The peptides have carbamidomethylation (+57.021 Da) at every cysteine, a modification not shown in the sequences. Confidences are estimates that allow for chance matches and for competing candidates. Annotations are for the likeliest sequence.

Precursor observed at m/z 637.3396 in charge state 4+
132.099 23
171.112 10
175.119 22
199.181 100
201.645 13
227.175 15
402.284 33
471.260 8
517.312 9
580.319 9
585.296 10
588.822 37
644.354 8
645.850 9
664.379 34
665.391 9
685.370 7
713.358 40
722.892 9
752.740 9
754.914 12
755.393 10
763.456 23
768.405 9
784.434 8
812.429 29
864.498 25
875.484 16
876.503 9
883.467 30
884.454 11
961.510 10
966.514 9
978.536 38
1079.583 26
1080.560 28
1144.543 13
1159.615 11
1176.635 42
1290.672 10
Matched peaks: {"175.119": "y1 +R", "402.284": "y3 +AK(+28.03)", "201.645": "y3^2+", "517.312": "y4 +D", "664.379": "y5 +F", "763.456": "y6 +V", "864.498": "y7 +T", "978.536": "y8 +N", "1079.583": "y9 +T", "1176.635": "y10 +P", "588.822": "y10^2+", "1290.672": "y11 +N", "645.850": "y11^2+", "227.175": "b2 +LI", "961.510": "y8-17", "1159.615": "y10-17", "580.319": "y10-17^2+", "199.181": "a2", "171.112": "internal IG"}
Rank 1: LIGDAAK(+28.03)NQVAM(+15.99)NPTNTVFDAK(+28.03)R
Estimated probability: 0.75
Runners-up: -
Measured neutral mass: 2545.329 Da

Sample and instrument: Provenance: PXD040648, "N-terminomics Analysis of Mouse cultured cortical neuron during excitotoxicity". Source organism: Mus musculus. RIPA lysates, acetone precipitation, reduction/alkylation, light/heavy formaldehyde dimethylation, 1:1 mixing, trypsin digestion, polyglycerol-aldehyde negative selection of N-terminal peptides (TAILS), SDB-RPS desalting, fractionation, LC-MS/MS on LTQ-Orbitrap. Recorded for this sample: strain: C57BL/6; material: primary cortical neurons (embryonic, 7 days in vitro); medium: neurobasal medium with B27; extract: N-terminal peptide enrichment (TAILS); fraction: fraction 2. Cleavage enzyme: trypsin. MS2 spectra: HCD, acquired on LTQ Orbitrap.